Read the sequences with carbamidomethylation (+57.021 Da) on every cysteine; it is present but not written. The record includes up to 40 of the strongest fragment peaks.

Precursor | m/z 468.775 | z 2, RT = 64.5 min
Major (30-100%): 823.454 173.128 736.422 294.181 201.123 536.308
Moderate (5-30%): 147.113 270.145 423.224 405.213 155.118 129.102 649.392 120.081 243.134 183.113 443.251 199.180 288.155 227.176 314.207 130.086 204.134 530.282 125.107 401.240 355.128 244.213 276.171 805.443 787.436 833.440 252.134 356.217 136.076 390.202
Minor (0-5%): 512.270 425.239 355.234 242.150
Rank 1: LSSLLEFK 99%
PTMs: none | Elemental formula: C44H73N9O13 | Calculated mass: 935.5328 Da | Backbone bonds with an ion: 7 of 7 | Source protein: NADP-dependent alcohol dehydrogenase, putative (EHI_107210, C4M162) | Protein positions: 312-319 | Species: Entamoeba histolytica | Measured neutral mass: 935.535 Da | Residues whose order the peaks leave open: none
Fragment annotation: 823.454 [y(7)], 173.128 [a(2)], 736.422 [y(6)], 294.181 [y(2)], 201.123 [b(2)], 536.308 [y(4)], 147.113 [y(1)], 270.145 [b(3)-H2O], 423.224 [y(3)], 405.213 [y(3)-H2O], 129.102 [y(1)-H2O], 649.392 [y(5)], 120.081 [immonium F], 243.134 [internal LE], 183.113 [b(2)-H2O], 443.251 [internal SLLE], 199.180 [internal LL-CO], 288.155 [b(3)], 227.176 [internal LL], 314.207 [internal SLL], 130.086 [y(1)-NH3], 401.240 [b(4)], 276.171 [y(2)-H2O], 805.443 [y(7)-H2O], 356.217 [internal LLE], 390.202 [internal LEF]

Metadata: The sample under study is from Entamoeba histolytica HM-1:IMSS. Recorded for this sample: strain: HM-1:IMSS; material: trophozoites; genotype: empty vector (pEhEx-HA mock); treatment: DSP crosslinking; medium: BIS medium; extract: anti-HA co-immunoprecipitation eluate. Digested with trypsin. Instrument: Orbitrap Fusion Lumos.